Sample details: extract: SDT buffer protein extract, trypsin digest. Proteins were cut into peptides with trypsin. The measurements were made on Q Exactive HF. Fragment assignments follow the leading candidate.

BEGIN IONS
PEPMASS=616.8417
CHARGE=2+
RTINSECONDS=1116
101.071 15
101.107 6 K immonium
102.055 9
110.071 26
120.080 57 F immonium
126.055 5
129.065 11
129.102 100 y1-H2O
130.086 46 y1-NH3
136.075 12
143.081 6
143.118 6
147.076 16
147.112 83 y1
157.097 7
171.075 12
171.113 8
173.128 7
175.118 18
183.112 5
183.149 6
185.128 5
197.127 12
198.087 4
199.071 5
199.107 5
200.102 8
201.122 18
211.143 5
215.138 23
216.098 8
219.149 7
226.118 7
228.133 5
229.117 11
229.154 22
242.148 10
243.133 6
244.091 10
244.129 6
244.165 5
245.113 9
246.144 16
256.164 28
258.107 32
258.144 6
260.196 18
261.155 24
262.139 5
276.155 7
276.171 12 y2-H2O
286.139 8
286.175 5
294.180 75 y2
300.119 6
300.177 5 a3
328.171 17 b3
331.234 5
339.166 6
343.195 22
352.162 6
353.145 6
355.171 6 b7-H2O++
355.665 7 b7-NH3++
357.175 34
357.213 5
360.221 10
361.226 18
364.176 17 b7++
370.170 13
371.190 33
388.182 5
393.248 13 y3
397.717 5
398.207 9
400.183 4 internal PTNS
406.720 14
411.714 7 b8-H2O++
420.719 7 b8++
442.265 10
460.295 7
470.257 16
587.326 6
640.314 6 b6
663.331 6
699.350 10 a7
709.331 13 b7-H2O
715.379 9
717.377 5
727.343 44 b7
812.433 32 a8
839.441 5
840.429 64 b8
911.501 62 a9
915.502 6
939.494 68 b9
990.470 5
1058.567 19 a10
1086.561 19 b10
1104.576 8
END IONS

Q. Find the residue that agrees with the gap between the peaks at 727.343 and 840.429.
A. The match is leucine or isoleucine (L/I): gap 113.086, residue mass 113.084.

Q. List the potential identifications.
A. GNRPTNSIVFK (99%)

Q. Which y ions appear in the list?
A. y1, y2 and y3.